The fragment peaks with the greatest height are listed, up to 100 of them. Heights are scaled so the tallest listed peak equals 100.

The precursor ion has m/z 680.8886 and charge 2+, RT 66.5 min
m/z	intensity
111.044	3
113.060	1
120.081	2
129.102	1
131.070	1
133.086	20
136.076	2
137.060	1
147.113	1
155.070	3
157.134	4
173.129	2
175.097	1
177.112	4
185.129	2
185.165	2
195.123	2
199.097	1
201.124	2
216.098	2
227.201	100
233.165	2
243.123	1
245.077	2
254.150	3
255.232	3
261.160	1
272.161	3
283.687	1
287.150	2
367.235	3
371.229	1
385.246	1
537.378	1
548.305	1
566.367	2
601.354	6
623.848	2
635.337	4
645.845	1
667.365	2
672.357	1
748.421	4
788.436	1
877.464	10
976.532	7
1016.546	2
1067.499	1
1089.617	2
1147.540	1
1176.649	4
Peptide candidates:
1. ALSLVELSSNVTK | 0.99
Mods: none | Molecular formula: C59H105N15O21 | Taxon: Mus musculus | Precursor neutral mass: 1359.763 Da
Assigned peaks: 147.11 [y1 +K], 548.31 [y5], 635.34 [y6 +S], 748.42 [y7 +L], 877.46 [y8 +E], 976.53 [y9 +V], 1089.62 [y10 +L], 1176.65 [y11 +S], 185.13 [b2 +AL], 272.16 [b3 +S], 385.25 [b4 +L], 129.10 [y1-H2O], 254.15 [b3-H2O], 367.24 [b4-H2O], 157.13 [a2]

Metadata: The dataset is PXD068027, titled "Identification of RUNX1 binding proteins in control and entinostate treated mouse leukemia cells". This one is from Mus musculus. Protease used: trypsin. Recorded with HCD fragmentation (instrument: Orbitrap Fusion Lumos).